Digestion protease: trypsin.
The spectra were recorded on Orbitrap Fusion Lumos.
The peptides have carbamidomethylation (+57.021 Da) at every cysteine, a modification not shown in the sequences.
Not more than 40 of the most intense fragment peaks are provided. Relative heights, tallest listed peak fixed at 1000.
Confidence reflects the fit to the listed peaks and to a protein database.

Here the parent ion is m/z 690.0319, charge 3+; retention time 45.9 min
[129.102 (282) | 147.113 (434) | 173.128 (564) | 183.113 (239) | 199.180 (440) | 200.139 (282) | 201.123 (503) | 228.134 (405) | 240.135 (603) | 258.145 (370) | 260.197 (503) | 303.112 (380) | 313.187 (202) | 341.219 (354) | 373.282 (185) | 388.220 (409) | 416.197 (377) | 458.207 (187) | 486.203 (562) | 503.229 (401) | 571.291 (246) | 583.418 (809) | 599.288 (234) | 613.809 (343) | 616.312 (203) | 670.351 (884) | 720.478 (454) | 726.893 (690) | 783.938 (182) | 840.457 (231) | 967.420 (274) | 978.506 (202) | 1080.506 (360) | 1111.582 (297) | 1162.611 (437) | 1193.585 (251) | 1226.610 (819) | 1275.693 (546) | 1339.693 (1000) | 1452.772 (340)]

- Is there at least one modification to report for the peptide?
  Yes. Modification entry: oxidation on M11.

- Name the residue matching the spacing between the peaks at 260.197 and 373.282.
  A gap of 113.085 fits leucine or isoleucine (L/I), residue mass 113.084.

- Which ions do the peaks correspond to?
  129.102: y1-H2O
147.113: y1
173.128: a2
183.113: b2-H2O
200.139: NL-CO internal
201.123: b2
228.134: NL internal
240.135: b3-H2O
258.145: b3
260.197: y2
303.112: GMN internal
341.219: NLI internal
373.282: y3
416.197: GMNL internal
486.203: b5-NH3
503.229: b5
583.418: y5
599.288: b6-NH3
613.809: y10++
616.312: b6
670.351: y11++
720.478: y6
726.893: y12++
840.457: y14++
1111.582: y9
1162.611: y10-CH4SO
1226.610: y10
1275.693: y11-CH4SO
1339.693: y11
1452.772: y12

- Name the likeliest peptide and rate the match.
  LSGMNLIIDEM[+15.9949]DHPLIIK
Posterior probability: 99%

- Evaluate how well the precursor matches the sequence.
  Referenced to the computed m/z of 690.0321, the error is -0.3 ppm.

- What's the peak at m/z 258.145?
  That peak, m/z 258.145, is b3: the first 3 residues (LSG), charge 1+.

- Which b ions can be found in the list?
  b2, b3, b5 and b6.